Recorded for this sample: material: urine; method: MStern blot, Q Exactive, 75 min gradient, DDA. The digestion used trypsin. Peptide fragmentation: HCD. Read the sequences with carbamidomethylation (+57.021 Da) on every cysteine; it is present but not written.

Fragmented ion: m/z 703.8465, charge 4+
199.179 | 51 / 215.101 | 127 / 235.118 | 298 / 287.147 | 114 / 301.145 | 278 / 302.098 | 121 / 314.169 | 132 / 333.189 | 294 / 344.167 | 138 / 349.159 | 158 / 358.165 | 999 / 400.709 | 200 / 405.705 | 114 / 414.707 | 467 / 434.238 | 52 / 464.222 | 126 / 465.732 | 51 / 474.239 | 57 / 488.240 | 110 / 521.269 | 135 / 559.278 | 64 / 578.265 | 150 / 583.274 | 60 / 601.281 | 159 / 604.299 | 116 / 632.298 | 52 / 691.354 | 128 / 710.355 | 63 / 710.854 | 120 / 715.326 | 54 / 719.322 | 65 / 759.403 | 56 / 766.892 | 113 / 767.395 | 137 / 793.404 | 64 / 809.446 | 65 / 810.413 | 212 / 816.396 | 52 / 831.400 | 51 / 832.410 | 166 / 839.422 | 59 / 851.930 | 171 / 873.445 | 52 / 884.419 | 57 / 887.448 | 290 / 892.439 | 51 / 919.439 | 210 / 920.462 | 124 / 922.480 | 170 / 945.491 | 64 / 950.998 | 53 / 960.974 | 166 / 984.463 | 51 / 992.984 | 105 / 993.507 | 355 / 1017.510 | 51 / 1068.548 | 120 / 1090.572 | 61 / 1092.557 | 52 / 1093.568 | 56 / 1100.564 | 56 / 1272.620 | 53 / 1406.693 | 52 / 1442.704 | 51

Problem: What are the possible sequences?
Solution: HPTQHNLFAM(ox)SLFGDRIFYSTWK
Est. probability: 99%

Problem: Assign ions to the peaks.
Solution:
358.165  b6(2+)
414.707  b7(2+)
235.118  b2
333.189  y2
887.448  y15-CH4SO(2+)
301.145  b5(2+)
810.413  y13(2+)
919.439  y15(2+)
960.974  y16-CH4SO(2+)
601.281  b5
349.159  b6-H2O(2+)
578.265  int PTQHN
767.395  y12(2+) isotope
521.269  y4
464.222  b4
405.705  b7-H2O(2+)
766.892  y12(2+)
488.240  b8(2+)
992.984  y16(2+)
710.355  y11(2+)
583.274  b5-H2O
715.326  b6
1272.620  y10
434.238  y3
831.400  y6
892.439  y22(3+)
984.463  y16-NH3(2+)

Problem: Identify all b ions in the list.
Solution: b2, b4, b5, b6, b7 and b8.

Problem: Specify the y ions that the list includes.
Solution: y2, y3, y4, y6, y10, y11, y12, y13, y15, y16 and y22.

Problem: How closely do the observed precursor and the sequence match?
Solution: Calc. m/z 703.8471, error -0.8 ppm.

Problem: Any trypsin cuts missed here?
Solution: No cut occurred after R16, so the count is 1.